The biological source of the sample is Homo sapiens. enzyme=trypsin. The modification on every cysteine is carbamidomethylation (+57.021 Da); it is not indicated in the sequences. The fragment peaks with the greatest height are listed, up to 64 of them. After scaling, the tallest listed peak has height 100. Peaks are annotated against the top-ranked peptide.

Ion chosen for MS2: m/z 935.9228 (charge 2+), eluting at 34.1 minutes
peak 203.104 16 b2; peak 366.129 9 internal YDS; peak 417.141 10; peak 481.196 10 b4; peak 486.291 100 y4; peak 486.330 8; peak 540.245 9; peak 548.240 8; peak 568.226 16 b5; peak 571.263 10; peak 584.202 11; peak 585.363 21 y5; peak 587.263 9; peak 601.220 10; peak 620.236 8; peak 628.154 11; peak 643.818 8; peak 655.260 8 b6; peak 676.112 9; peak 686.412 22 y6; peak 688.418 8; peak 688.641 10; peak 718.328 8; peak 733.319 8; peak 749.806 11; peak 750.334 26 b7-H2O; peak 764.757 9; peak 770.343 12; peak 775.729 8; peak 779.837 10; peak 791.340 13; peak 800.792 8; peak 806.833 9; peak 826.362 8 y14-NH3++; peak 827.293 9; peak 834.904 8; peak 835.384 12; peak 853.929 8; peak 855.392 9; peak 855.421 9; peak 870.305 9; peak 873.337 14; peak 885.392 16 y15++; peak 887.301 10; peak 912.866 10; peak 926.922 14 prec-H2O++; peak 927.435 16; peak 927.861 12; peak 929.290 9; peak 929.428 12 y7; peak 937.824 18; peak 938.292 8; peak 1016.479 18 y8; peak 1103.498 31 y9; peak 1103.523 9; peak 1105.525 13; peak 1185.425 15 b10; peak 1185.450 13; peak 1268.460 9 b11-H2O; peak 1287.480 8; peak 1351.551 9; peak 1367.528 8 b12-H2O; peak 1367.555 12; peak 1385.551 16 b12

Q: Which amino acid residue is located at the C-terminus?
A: The residue is lysine (K).

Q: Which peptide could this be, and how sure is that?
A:
#1 TTYDSSLSSY(ph)TVPLEK [99%]